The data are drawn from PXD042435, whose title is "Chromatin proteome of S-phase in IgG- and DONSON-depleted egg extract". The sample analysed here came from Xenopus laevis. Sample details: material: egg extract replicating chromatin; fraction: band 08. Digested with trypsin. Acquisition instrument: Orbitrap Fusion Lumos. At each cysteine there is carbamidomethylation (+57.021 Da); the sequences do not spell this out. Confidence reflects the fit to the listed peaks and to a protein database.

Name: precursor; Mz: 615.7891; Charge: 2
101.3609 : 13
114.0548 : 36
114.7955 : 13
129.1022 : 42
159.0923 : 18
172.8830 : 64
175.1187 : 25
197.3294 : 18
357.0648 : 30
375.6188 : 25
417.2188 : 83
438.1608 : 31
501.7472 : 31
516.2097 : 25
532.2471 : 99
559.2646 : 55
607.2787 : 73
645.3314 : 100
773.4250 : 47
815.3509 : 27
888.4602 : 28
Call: (+42.01)-ADNDKLDNQR - 0.99
Mods: acetylation on the N-terminus
Elemental formula: C48H79N17O21
Theoretical neutral mass: 1229.5636 Da
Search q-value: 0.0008
Stretches of unproven order: N8-Q9
What each peak is:
101.3609 : 13 (unassigned)
114.0548 : 36 (b1)
114.7955 : 13 (unassigned)
129.1022 : 42 (unassigned)
159.0923 : 18 (unassigned)
172.8830 : 64 (unassigned)
175.1187 : 25 (y1)
197.3294 : 18 (unassigned)
357.0648 : 30 (unassigned)
375.6188 : 25 (unassigned)
417.2188 : 83 (y3)
438.1608 : 31 (unassigned)
501.7472 : 31 (y8 2+)
516.2097 : 25 (unassigned)
532.2471 : 99 (y4)
559.2646 : 55 (y9 2+)
607.2787 : 73 (precursor-NH3 2+)
645.3314 : 100 (y5)
773.4250 : 47 (y6)
815.3509 : 27 (unassigned)
888.4602 : 28 (y7)